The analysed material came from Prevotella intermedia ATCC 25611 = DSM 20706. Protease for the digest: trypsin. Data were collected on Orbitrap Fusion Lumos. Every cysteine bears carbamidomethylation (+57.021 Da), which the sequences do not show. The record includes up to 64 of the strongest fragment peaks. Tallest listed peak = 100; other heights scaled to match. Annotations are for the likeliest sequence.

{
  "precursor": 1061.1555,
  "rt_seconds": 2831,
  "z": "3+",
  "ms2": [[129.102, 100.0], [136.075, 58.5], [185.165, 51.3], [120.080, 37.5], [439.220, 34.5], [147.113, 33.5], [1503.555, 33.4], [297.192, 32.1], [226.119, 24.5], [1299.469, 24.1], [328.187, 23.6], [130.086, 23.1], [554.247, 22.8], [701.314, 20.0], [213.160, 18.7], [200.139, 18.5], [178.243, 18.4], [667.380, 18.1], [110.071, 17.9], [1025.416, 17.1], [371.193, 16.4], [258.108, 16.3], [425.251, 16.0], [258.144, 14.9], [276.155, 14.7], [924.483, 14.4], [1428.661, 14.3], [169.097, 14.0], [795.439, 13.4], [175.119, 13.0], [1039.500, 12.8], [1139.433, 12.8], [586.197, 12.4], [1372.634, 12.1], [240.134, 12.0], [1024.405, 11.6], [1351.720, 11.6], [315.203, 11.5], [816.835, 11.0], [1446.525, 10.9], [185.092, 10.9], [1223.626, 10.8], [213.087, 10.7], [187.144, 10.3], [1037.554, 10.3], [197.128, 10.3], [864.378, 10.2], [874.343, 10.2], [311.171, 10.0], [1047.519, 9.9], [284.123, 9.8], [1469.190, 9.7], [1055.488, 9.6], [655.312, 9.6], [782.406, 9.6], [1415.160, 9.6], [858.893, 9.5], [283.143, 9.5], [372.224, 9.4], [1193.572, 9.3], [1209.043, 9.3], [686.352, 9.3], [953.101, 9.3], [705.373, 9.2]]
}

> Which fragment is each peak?
147.113 = y(1) +K | 276.155 = y(2) +E | 439.220 = y(3) +Y | 554.247 = y(4) +D | 701.314 = y(5) +F | 864.378 = y(6) +Y | 1024.405 = y(7) +C | 1139.433 = y(8) +D | 1299.469 = y(9) +C | 1446.525 = y(10) +F | 1503.555 = y(11) +G | 213.160 = b(2) +VL | 328.187 = b(3) +D | 129.102 = y(1)-18 | 130.086 = y(1)-17 | 258.144 = y(2)-18 | 185.165 = a(2) | 1055.488 = precursor-17(3+) | 169.097 = int. PA | 185.092 = int. DP-28 | 200.139 = int. AK | 213.087 = int. DP | 258.108 = int. QE | 284.123 = int. DPA | 297.192 = int. PAK | 371.193 = int. QEL | 425.251 = int. PAKQ | 586.197 = int. DCYF | 667.380 = int. PAKQEL | 120.080 = F immonium | 136.075 = Y immonium

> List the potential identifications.
#1 VLDPAKQELQELADKGFCDCYFDYEK (confidence 99%)

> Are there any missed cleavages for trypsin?
Yes, 2: after K6 and K15.

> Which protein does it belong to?
Probable initiator RepB protein (CTI16_10750, A0A0H5BA52), residues 247 to 272; the same sequence is also encoded elsewhere (other genes: 3).